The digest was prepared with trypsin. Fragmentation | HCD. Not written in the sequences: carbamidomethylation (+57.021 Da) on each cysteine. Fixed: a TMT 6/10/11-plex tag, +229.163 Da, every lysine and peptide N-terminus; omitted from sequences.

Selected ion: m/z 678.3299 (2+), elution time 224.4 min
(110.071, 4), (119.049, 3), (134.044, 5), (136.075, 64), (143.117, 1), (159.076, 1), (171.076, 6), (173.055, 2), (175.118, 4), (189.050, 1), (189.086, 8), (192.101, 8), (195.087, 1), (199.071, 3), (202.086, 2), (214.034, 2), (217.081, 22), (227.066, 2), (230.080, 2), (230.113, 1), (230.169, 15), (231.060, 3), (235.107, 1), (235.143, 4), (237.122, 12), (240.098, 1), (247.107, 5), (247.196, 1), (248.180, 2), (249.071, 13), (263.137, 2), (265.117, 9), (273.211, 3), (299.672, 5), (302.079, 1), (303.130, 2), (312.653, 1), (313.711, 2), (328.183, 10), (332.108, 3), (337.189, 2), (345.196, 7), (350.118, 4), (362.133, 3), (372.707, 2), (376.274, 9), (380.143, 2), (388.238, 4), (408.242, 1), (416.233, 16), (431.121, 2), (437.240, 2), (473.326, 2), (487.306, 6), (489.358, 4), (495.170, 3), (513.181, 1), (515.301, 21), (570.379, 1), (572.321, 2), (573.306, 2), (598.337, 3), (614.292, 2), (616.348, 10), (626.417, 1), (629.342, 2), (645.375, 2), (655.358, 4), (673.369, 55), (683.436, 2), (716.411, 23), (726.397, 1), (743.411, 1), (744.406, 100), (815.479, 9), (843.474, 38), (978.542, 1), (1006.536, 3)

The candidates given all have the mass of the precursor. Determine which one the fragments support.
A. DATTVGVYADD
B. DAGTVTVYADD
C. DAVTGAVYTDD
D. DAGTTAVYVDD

Chosen: C (DAVTGAVYTDD). Matched fragment ions of the b and y series: 4 for A, 5 for B, 12 for C and 4 for D.

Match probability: 99%
Assigned peaks: 134.044 = y1, 249.071 = y2, 350.118 = y3, 513.181 = y4, 345.196 = b1, 416.233 = b2, 515.301 = b3, 616.348 = b4, 673.369 = b5, 744.406 = b6, 843.474 = b7, 1006.536 = b8, 231.060 = y2-H2O, 332.108 = y3-H2O, 495.170 = y4-H2O, 598.337 = b4-H2O, 655.358 = b5-H2O, 726.397 = b6-H2O, 388.238 = a2, 487.306 = a3, 645.375 = a5, 716.411 = a6, 815.479 = a7, 978.542 = a8, 159.076 = internal TG, 189.086 = internal TD-CO, 199.071 = internal TD-H2O, 217.081 = internal TD, 230.113 = internal TGA, 235.143 = internal VY-CO, 237.122 = internal YT-CO, 247.107 = internal YT-H2O, 263.137 = internal VY, 265.117 = internal YT, 362.133 = internal YTD-H2O, 380.143 = internal YTD, 136.075 = imm. Y, 230.169 = tag ion